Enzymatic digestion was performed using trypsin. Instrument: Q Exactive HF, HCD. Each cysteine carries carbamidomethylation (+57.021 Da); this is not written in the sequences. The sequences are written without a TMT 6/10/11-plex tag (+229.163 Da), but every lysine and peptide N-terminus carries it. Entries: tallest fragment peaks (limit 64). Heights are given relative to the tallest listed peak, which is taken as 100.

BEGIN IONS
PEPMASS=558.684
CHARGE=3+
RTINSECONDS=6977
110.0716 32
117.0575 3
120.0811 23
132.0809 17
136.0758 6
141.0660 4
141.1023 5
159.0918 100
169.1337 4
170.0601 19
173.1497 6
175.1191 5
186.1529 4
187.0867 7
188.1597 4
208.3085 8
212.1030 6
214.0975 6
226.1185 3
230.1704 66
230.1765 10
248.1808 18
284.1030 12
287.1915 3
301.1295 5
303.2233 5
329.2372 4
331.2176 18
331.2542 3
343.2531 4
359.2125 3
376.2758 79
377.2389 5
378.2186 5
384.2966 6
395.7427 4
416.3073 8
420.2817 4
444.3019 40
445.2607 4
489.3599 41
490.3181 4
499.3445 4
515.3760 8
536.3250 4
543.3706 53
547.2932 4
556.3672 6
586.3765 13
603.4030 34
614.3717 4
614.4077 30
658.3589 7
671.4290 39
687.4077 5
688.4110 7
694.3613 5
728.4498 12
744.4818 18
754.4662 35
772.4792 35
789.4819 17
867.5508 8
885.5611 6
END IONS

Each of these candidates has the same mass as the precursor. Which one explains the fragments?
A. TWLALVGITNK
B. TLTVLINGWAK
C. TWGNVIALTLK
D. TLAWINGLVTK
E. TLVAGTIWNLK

E fits best. Matching b and y ions: 3 for A, 3 for B, 4 for C, 3 for D and 11 for E.

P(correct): 99%
Assigned peaks:
159.0918	Imm-W
230.1704	tag ion
301.1295	int WN
303.2233	a1
331.2176	b1
376.2758	y1
416.3073	a2
444.3019	b2
489.3599	y2
515.3760	a3
543.3706	b3
586.3765	y3-NH3
603.4030	y3
614.4077	b4
671.4290	b5
744.4818	a6
754.4662	b6-H2O
772.4792	b6
789.4819	y4
867.5508	b7-H2O
885.5611	b7